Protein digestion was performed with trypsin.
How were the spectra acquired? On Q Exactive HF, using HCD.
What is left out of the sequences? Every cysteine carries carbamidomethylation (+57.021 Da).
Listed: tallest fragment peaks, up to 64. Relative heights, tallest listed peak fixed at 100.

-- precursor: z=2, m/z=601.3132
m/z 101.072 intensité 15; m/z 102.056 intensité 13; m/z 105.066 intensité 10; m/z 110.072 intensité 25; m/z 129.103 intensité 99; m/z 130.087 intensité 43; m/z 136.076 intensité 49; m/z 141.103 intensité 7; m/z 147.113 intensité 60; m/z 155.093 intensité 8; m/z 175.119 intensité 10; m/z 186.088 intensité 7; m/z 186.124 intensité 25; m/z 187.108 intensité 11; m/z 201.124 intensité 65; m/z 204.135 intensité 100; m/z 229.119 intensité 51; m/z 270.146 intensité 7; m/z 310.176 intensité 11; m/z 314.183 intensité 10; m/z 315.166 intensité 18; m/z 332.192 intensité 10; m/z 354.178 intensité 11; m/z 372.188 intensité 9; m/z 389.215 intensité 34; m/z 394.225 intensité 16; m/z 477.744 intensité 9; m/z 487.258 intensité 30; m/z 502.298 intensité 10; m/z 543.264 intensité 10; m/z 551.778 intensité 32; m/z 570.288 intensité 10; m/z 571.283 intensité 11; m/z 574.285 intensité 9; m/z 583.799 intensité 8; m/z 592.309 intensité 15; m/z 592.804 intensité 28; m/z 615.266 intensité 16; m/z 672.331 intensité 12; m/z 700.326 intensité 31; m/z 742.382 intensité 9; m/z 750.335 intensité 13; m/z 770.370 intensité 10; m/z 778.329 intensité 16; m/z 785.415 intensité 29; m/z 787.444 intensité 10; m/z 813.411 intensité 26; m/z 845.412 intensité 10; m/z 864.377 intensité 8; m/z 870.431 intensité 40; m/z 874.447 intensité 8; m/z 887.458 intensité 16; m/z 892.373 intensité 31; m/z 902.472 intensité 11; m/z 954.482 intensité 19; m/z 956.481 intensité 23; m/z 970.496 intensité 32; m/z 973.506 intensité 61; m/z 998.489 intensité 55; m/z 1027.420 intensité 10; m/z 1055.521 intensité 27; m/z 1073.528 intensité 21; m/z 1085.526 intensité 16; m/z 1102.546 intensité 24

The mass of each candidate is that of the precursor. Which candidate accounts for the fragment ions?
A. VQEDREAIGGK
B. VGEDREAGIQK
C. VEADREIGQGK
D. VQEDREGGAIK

C

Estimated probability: 0.99
Marked peaks:
m/z 101.072: immonium Q
m/z 102.056: immonium E
m/z 129.103: y1-H2O
m/z 130.087: y1-NH3
m/z 147.113: y1
m/z 186.088: int GQ
m/z 186.124: y2-H2O
m/z 187.108: y2-NH3
m/z 201.124: a2
m/z 204.135: y2
m/z 229.119: b2
m/z 314.183: y3-H2O
m/z 315.166: y3-NH3
m/z 332.192: y3
m/z 372.188: y4-NH3
m/z 389.215: y4
m/z 394.225: y7^2
m/z 487.258: y9^2
m/z 502.298: y5
m/z 543.264: y10-NH3^2
m/z 551.778: y10^2
m/z 571.283: b5
m/z 592.309: p-H2O^2
m/z 592.804: p-NH3^2
m/z 672.331: a6
m/z 700.326: b6
m/z 785.415: a7
m/z 787.444: y7
m/z 813.411: b7
m/z 870.431: b8
m/z 902.472: y8
m/z 956.481: y9-NH3
m/z 970.496: a9
m/z 973.506: y9
m/z 998.489: b9
m/z 1055.521: b10
m/z 1085.526: y10-NH3
m/z 1102.546: y10